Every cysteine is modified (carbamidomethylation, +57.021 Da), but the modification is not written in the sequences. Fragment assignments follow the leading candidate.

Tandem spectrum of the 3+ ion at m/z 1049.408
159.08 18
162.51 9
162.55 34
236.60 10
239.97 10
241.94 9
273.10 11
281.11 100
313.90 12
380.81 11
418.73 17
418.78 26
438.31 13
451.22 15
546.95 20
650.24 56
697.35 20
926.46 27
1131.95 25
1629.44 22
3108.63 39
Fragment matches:
| m/z | ion |
|---|---|
| 159.08 | b2 |
| 281.11 | y2 |
| 451.22 | y4 |
| 926.46 | b10 |
| 1131.95 | b21-H3PO4(2+) |
First choice: SAAPAAKEEAPKEES[+79.9663]EES[+79.9663]DEDMGFGLFD
Estimated confidence: 0.60
Measured neutral mass: 3145.202 Da

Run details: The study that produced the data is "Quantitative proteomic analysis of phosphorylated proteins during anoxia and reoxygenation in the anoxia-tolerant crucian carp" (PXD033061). The analysed material came from Carassius carassius. The sample: material: brain; extract: phosphopeptides (TiO2 enrichment). Digestion: trypsin. Data acquired on Q Exactive.